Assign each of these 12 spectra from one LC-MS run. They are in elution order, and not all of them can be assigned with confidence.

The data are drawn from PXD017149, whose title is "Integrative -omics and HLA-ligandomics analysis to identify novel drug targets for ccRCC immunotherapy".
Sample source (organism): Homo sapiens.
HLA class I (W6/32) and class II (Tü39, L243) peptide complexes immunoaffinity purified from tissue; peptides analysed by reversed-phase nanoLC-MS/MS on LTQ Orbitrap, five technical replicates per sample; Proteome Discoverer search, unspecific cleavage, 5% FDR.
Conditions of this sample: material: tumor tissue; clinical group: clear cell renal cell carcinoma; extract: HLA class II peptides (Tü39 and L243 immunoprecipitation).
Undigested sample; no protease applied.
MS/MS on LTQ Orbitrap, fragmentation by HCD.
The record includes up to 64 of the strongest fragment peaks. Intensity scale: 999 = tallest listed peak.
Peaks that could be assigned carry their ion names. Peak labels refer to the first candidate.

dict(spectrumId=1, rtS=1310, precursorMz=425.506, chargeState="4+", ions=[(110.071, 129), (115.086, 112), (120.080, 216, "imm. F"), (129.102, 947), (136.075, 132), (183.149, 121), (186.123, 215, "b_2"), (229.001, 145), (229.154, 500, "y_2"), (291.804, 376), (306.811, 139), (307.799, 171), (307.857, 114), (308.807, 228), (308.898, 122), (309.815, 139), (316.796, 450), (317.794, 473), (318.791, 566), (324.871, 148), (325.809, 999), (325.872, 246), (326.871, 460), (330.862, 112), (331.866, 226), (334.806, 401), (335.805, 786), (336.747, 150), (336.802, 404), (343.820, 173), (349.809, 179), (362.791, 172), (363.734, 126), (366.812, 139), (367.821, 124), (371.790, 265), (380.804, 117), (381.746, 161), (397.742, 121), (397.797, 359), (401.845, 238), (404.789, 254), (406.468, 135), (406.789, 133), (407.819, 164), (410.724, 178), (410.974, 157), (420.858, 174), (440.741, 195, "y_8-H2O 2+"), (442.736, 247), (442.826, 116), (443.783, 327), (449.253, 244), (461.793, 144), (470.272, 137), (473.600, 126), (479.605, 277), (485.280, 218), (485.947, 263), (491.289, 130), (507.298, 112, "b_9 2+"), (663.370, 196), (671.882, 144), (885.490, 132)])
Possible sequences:
1. KGKFAIRPDKKSNPI (60%)

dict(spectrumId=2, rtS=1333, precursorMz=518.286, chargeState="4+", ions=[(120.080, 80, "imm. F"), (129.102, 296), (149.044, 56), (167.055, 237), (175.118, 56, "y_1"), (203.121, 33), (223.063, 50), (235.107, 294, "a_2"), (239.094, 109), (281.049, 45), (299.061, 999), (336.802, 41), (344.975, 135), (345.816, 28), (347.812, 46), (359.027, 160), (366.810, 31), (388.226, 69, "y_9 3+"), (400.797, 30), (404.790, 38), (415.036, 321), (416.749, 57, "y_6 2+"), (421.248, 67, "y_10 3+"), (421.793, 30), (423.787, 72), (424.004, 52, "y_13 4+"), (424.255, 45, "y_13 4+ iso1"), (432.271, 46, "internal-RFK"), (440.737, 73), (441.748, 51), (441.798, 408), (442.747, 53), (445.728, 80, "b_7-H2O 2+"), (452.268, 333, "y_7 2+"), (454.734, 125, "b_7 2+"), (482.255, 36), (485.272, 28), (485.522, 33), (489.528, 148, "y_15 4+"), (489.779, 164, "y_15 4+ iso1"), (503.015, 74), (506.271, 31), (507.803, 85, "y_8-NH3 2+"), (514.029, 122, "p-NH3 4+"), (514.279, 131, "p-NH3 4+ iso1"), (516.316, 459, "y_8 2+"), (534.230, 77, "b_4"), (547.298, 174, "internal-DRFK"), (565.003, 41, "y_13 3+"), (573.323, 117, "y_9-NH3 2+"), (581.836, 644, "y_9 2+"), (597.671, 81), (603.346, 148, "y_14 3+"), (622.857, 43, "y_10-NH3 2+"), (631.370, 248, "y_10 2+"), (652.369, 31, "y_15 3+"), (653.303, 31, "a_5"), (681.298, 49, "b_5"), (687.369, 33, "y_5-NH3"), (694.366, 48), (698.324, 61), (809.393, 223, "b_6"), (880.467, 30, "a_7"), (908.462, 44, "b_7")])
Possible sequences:
1. DFDRFKVMKAKKMRNR (99%)
Calculated monoisotopic mass: 2069.1139 Da; Share of listed intensity explained: 54%; Order taken from the database: K11-N15

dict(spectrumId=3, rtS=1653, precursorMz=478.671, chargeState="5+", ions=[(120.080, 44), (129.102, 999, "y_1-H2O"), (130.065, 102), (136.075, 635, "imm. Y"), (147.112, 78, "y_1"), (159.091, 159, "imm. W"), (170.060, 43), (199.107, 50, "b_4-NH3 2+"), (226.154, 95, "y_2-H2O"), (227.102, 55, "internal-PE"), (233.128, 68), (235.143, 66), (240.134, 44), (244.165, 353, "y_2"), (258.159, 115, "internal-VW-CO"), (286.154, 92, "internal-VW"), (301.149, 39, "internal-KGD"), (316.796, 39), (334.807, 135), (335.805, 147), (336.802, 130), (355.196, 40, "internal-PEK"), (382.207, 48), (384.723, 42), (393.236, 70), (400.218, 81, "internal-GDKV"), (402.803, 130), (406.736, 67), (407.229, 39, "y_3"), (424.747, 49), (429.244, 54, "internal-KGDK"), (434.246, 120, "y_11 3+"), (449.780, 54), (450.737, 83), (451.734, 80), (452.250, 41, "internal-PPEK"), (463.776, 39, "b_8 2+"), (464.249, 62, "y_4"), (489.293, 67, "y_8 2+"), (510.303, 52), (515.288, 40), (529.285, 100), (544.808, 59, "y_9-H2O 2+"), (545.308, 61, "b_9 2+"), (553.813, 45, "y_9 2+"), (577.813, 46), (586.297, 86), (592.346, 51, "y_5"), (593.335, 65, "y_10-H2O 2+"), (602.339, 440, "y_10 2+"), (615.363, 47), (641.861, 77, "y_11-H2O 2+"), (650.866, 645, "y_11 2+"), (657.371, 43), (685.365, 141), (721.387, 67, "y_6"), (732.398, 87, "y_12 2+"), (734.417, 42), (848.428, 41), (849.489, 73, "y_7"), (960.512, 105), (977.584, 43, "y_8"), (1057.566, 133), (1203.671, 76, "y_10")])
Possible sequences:
1. IKGDKVWVYPPEKKEKGYPK (99%)
Calculated monoisotopic mass: 2388.3206 Da; Share of listed intensity explained: 68%; Order taken from the database: I1-V8

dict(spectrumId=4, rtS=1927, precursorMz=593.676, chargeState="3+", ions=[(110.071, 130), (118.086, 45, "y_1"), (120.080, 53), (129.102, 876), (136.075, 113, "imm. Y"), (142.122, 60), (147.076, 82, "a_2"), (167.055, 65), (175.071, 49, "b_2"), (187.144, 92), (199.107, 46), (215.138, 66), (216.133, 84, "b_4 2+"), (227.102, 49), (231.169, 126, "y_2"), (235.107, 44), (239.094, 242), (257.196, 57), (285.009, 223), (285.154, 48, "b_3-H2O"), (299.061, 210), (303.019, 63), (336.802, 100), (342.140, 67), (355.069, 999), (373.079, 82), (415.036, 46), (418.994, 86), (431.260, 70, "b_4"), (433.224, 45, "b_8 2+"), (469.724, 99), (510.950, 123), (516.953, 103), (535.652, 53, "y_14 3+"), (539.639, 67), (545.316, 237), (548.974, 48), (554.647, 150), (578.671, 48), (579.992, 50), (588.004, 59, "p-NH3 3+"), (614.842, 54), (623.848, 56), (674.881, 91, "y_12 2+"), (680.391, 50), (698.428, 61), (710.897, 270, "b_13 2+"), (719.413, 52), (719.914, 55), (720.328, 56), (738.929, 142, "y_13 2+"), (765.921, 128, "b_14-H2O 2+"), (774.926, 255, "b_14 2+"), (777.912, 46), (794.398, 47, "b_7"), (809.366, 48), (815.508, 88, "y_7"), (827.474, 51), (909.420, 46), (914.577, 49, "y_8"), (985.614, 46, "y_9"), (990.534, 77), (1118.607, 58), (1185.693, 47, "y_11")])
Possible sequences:
1. SSKKYAEAVTRAKQIV (99%)
Calculated monoisotopic mass: 1778.0050 Da; Share of listed intensity explained: 27%; Order taken from the database: A6-E7, T10-K13

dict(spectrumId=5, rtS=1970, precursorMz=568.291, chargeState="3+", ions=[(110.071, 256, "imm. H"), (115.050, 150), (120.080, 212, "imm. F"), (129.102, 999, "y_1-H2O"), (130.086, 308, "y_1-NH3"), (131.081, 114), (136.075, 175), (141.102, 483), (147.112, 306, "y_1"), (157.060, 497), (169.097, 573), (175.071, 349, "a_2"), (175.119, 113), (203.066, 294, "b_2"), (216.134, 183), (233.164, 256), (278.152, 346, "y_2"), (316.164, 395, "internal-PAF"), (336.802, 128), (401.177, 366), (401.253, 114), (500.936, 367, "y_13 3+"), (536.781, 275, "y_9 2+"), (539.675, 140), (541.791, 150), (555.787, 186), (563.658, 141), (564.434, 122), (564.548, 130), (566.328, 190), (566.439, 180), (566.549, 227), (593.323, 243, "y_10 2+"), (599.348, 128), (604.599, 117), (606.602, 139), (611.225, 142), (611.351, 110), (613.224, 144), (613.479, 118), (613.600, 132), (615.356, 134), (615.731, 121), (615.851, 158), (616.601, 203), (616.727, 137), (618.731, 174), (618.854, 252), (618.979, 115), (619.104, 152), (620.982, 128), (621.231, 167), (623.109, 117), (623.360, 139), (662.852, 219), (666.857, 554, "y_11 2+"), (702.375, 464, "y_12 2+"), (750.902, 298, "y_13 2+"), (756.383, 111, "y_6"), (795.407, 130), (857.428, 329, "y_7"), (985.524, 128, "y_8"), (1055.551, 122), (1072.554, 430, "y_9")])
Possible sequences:
1. SDPAFISKTNNHIMK (99%)
Calculated monoisotopic mass: 1701.8508 Da; Share of listed intensity explained: 45%; Order taken from the database: S1-D2, N10-I13

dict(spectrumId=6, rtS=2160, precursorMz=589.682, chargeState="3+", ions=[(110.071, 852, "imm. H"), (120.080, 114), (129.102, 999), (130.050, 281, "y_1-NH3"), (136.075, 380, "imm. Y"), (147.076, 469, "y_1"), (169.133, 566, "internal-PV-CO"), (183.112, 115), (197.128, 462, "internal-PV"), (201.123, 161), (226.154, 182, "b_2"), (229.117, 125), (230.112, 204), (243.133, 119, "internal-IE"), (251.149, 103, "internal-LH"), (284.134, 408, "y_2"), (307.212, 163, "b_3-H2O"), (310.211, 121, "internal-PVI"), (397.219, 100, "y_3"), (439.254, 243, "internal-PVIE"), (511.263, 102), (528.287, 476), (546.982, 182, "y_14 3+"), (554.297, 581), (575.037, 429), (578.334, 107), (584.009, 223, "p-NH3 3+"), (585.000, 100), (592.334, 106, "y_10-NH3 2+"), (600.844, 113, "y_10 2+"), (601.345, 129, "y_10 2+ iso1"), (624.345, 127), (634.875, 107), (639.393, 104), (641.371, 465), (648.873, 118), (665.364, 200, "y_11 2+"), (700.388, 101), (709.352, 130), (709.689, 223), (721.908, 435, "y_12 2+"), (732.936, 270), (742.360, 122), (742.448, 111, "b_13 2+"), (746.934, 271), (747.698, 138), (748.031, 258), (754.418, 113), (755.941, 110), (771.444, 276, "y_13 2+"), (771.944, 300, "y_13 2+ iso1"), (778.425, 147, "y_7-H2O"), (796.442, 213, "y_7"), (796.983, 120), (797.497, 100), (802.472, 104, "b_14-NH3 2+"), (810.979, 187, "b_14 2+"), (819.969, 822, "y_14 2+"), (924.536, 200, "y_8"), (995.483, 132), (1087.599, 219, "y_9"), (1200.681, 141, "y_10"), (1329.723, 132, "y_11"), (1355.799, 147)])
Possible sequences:
1. KPVIELYKSRGVLHQ (99%)
Calculated monoisotopic mass: 1766.0203 Da; Share of listed intensity explained: 57%; Order taken from the database: S9-V12

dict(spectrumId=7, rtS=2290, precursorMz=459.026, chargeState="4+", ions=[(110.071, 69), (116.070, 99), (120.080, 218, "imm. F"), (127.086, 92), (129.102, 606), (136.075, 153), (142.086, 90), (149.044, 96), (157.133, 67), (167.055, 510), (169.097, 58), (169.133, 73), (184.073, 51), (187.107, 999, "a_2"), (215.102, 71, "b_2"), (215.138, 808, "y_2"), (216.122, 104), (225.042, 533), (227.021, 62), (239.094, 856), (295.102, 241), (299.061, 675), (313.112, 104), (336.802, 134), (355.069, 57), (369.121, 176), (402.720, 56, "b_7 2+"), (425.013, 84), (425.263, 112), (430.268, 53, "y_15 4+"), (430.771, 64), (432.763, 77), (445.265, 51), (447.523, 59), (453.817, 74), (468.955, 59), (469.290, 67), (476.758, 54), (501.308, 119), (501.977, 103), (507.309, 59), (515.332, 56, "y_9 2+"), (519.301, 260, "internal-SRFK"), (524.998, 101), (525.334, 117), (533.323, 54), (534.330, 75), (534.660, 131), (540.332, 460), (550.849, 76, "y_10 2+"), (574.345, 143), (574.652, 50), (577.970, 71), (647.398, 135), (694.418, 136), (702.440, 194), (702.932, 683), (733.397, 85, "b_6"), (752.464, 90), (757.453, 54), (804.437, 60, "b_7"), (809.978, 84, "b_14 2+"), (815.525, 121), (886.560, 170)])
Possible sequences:
1. DVSRFKAIKARFAKPV (90%)
Calculated monoisotopic mass: 1832.0785 Da; Share of listed intensity explained: 25%; Order taken from the database: S3-K6, I8-K14, P15-V16

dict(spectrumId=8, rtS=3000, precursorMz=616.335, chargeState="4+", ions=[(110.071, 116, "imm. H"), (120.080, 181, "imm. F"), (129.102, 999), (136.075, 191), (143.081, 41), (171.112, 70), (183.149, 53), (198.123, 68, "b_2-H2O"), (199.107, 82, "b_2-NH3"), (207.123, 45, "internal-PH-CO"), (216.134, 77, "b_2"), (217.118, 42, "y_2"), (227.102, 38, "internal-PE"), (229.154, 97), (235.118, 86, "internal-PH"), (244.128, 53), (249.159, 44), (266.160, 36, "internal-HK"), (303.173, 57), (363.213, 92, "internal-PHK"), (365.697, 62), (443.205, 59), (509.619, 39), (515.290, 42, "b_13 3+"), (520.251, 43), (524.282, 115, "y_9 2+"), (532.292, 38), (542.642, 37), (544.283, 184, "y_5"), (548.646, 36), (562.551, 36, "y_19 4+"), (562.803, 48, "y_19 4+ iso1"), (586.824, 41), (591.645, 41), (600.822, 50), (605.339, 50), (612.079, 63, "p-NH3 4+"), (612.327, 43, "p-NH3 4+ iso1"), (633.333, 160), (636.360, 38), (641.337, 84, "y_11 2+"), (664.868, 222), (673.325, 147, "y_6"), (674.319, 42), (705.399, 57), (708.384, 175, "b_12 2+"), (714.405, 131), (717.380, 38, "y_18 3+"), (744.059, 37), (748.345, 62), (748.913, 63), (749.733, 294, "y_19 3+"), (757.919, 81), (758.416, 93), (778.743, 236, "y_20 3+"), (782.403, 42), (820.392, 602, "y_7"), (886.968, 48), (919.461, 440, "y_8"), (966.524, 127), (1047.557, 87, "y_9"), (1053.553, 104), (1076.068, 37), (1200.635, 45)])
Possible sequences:
1. KSPEDLERLLPHKVFEGNRPT (99%)
Calculated monoisotopic mass: 2461.3078 Da; Share of listed intensity explained: 50%; Order taken from the database: E4-L10, P11-H12, G17-R19, P20-T21

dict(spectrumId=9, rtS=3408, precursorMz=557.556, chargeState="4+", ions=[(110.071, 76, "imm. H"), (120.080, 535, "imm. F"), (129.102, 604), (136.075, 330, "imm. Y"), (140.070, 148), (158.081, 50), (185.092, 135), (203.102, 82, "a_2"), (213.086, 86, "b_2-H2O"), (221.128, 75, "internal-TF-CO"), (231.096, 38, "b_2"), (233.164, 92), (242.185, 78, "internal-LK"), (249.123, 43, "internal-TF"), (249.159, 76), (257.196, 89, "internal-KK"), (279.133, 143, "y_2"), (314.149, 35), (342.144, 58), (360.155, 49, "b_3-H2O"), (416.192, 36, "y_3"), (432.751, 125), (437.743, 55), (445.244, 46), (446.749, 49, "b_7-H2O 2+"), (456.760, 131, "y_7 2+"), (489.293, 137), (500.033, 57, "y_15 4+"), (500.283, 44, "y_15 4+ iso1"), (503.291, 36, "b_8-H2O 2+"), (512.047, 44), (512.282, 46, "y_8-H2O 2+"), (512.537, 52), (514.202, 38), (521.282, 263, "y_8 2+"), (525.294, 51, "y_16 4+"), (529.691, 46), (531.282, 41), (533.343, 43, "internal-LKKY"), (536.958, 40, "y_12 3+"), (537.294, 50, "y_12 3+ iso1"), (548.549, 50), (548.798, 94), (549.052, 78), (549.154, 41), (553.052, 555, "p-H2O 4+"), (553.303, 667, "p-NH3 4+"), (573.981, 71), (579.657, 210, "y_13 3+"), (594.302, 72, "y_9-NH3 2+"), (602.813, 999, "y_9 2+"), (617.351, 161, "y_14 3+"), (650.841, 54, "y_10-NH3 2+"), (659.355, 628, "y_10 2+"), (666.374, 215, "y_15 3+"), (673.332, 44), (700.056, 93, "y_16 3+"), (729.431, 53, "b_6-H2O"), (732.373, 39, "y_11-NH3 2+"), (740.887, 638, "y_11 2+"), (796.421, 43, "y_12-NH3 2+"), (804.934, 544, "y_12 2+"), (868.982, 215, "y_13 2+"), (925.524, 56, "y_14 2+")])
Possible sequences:
1. ETFLKKYLYEIARRHPY (99%)
Calculated monoisotopic mass: 2226.1950 Da; Share of listed intensity explained: 78%; Order taken from the database: I11-R14, P16-Y17

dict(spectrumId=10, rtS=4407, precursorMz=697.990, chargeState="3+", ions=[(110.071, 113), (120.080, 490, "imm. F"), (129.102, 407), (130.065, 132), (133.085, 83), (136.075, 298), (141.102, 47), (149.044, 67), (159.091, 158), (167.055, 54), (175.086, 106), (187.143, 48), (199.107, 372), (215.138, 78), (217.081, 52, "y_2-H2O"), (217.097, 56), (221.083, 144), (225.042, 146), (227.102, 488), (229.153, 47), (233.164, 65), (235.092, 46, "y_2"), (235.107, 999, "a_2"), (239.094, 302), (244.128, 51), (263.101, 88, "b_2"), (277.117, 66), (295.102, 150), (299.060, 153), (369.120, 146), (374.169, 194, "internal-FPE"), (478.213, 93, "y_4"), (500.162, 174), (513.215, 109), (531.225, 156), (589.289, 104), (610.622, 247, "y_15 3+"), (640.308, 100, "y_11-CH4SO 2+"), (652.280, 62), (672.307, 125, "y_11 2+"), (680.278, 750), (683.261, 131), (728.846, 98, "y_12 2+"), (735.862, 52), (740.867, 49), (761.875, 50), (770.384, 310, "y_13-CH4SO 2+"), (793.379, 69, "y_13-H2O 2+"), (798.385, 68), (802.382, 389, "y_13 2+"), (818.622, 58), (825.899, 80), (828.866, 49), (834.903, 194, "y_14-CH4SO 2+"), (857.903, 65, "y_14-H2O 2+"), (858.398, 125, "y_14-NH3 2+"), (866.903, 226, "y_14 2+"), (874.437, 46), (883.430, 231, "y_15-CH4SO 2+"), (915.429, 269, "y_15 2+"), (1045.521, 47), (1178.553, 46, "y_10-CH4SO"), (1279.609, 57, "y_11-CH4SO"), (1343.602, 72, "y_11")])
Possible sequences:
1. DFPEFLTMM[Oxidation]ARKMKDTD (40%)
2. DFPEFLTM[Oxidation]MARKMKDTD (35%)
3. DFPEFLTMMARKM[Oxidation]KDTD (15%)
The site of the modification is ambiguous.

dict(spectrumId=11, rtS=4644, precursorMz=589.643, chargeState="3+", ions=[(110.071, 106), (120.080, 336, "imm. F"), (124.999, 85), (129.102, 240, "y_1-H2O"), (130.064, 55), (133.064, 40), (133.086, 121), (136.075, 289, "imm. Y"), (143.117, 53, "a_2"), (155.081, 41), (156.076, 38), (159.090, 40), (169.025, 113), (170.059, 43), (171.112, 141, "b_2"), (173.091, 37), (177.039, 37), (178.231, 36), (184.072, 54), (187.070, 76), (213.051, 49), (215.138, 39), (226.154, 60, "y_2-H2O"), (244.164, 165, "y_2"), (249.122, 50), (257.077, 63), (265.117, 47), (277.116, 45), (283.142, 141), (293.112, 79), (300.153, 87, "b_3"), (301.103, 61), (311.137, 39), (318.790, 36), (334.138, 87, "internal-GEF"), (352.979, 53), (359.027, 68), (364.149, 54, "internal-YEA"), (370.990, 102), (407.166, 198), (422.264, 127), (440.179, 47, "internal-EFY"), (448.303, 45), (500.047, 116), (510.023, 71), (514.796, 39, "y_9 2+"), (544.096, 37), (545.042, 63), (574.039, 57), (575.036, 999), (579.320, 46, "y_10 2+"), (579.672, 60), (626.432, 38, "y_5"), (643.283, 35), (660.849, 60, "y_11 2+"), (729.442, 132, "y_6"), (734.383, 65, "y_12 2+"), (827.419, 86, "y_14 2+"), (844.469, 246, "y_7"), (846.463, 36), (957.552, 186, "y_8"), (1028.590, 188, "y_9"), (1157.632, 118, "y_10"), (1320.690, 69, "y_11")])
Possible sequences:
1. LGEFYEALDCLRIPK (99%)
Calculated monoisotopic mass: 1765.9073 Da; Share of listed intensity explained: 44%; Order taken from the database: L11-I13, P14-K15

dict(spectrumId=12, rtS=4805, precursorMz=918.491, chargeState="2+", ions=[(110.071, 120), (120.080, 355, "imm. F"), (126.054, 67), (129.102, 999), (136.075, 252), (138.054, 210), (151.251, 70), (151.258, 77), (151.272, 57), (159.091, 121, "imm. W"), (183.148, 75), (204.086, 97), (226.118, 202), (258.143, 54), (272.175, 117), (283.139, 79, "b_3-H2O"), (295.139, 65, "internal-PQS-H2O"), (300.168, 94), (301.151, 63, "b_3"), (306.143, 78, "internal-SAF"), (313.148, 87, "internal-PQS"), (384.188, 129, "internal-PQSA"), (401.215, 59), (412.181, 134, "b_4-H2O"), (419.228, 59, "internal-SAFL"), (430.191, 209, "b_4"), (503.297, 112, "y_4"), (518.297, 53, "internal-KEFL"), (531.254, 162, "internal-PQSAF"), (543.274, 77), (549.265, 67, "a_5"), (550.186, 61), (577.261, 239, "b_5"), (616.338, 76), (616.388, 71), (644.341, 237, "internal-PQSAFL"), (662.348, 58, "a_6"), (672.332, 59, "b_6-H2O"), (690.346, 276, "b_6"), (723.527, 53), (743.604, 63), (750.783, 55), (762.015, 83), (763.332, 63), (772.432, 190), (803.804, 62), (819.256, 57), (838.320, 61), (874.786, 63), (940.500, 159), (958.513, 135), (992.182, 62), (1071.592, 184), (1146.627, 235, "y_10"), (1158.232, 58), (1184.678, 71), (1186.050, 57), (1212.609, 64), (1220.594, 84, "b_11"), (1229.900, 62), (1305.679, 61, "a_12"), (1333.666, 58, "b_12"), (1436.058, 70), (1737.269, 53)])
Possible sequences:
1. GDKEFLPQSAFLKWLG (90%)
Calculated monoisotopic mass: 1834.9618 Da; Share of listed intensity explained: 40%; Order taken from the database: G1-K3, P7-F11, K13-G16